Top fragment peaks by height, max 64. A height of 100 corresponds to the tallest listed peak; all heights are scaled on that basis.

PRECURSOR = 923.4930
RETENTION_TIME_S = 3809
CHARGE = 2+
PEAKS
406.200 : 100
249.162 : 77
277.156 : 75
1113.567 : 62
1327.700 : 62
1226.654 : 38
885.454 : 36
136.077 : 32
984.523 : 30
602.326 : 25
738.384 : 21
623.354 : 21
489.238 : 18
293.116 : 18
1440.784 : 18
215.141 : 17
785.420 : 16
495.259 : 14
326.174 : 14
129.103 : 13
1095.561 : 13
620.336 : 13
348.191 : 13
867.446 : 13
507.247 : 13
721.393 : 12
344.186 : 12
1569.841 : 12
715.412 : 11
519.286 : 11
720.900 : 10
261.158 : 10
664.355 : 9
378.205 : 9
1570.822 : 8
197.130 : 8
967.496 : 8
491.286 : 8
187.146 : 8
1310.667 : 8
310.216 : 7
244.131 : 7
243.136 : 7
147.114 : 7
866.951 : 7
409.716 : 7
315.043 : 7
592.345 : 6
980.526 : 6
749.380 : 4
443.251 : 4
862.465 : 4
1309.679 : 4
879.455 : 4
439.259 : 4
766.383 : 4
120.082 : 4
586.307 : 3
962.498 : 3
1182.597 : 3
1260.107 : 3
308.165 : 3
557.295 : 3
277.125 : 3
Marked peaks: 406.200 b3, 249.162 a2, 277.156 b2, 1113.567 y9, 1327.700 y11, 1226.654 y10, 885.454 y7, 136.077 Y immonium, 984.523 y8, 602.326 b5-H2O, 738.384 y6, 623.354 y5, 293.116 YE internal, 1440.784 y12, 215.141 IT internal, 785.420 y13^2, 495.259 y4, 326.174 EIT-H2O internal, 129.103 y1-H2O, 1095.561 y9-H2O, 620.336 b5, 348.191 y3, 867.446 y7-H2O, 507.247 YEIT internal, 344.186 EIT internal, 1569.841 y13, 715.412 b6-H2O, 519.286 b4, 720.900 y12^2, 261.158 y2, 664.355 y11^2, 378.205 a3, 197.130 IT-H2O internal, 967.496 y8-NH3, 187.146 IT-CO internal, 1310.667 y11-NH3, 244.131 y2-NH3, 243.136 EI internal, 147.114 y1, 866.951 y14^2, 443.251 TIEV internal, 862.465 b7, 1309.679 y11-H2O, 120.082 F immonium
Best match: LYEITIEVFDKFSNK
P(correct): 99%
Chemical formula: C87H132N18O26
Share of listed intensity explained: 89%
From protein: Nuclear pore membrane glycoprotein 210 (NUP210, Q8TEM1)
Residues: 365-379
Organism: Homo sapiens
Order not fixed by the main ion series: none

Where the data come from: The analysed material came from Homo sapiens. Enzymatic digestion was performed using trypsin. Fragmented by HCD.